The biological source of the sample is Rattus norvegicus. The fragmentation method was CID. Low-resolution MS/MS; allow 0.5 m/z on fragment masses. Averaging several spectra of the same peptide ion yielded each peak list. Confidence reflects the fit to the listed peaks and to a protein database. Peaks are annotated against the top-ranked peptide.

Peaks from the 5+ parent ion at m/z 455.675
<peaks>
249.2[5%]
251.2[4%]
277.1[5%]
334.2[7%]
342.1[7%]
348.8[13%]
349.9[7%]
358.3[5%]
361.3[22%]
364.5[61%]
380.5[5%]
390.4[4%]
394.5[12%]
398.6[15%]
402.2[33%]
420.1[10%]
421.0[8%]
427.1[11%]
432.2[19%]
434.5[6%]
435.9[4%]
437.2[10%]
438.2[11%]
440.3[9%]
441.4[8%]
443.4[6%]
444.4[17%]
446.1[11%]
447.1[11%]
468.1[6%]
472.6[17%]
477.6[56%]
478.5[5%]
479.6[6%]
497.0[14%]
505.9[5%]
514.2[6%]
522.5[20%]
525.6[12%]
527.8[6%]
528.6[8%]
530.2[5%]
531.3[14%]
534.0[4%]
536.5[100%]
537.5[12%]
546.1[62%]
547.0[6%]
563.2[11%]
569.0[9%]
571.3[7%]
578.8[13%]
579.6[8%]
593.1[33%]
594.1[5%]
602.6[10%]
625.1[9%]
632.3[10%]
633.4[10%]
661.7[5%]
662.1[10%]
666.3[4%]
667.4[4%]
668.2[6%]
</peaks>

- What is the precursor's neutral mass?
  (m/z − 1.00728) × 5 = 2273.339 Da.

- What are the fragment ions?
  - 361.3: y3 +SVR
- 571.3: y5 +PI
- 477.6: y8++ +LRL
- 546.1: y9++ +H
- 364.5: y9+++
- 602.6: y10++ +L
- 402.2: y10+++
- 394.5: b6++
- 536.5: b8++ +FH
- 593.1: b9++ +L

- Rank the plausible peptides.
  VRVFREFHLHLRLPISVR
Conf.: confident, 99%
Also possible: none